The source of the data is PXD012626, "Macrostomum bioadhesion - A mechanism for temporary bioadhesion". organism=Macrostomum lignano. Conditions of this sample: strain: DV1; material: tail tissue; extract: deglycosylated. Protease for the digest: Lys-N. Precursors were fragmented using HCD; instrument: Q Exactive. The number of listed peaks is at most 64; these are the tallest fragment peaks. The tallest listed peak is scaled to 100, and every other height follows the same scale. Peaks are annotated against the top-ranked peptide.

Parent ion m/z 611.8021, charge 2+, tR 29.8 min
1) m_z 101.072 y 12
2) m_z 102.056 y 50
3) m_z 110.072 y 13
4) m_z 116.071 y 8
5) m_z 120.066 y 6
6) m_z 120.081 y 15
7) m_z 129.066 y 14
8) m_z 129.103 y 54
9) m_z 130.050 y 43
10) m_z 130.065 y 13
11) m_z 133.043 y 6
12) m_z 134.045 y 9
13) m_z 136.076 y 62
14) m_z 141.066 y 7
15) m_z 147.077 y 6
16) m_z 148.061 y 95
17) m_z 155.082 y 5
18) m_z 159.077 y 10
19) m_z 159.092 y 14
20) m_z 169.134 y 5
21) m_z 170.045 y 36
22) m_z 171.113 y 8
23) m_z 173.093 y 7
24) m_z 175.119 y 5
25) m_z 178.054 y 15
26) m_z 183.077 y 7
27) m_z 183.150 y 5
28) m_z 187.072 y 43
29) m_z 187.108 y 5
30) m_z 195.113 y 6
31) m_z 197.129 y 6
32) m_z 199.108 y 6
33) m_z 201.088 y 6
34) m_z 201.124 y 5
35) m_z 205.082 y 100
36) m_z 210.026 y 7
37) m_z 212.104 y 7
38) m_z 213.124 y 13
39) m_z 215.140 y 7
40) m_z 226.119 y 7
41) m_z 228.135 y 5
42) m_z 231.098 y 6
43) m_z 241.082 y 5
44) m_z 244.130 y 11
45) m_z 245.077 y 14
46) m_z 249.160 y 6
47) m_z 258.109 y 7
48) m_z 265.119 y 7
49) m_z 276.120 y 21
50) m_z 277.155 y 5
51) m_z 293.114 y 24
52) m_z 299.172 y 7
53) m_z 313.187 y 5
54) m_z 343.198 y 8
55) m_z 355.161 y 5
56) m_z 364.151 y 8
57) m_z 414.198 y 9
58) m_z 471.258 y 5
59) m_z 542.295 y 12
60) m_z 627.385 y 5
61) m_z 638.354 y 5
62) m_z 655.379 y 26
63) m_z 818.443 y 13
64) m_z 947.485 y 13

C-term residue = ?
Residue: glutamate (E).

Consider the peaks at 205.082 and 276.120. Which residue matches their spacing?
It works out to 71.038, which fits alanine (A) (residue mass 71.037).

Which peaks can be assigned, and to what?
  148.061 y1
  205.082 y2
  276.120 y3
  244.130 b2
  343.198 b3
  471.258 b4
  542.295 b5
  655.379 b6
  818.443 b7
  947.485 b8
  130.050 y1-18
  187.072 y2-18
  258.109 y3-18
  226.119 b2-18
  638.354 b6-17
  627.385 a6
  129.066 int(AG)
  173.093 int(EA-28)
  183.077 int(EA-18)
  201.088 int(EA)
  228.135 int(VQ)
  249.160 int(LY-28)
  265.119 int(YE-28)
  277.155 int(LY)
  293.114 int(YE)
  299.172 int(VQA)
  313.187 int(QAL)
  364.151 int(YEA)
  414.198 int(DVQA)
  101.072 Q immonium
  102.056 E immonium
  136.076 Y immonium

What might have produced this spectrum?
  KDVQALYEAGE 99%

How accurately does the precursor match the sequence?
Calculation gives m/z 611.8011, hence an error of +1.6 ppm.

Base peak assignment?
The peak at m/z 205.082 is the ion y2, which here means the last 2 residues (GE), charge 1+.

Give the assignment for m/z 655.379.
At m/z 655.379: b6, corresponding to the first 6 residues (KDVQAL), charge 1+.

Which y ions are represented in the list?
y1, y2 and y3.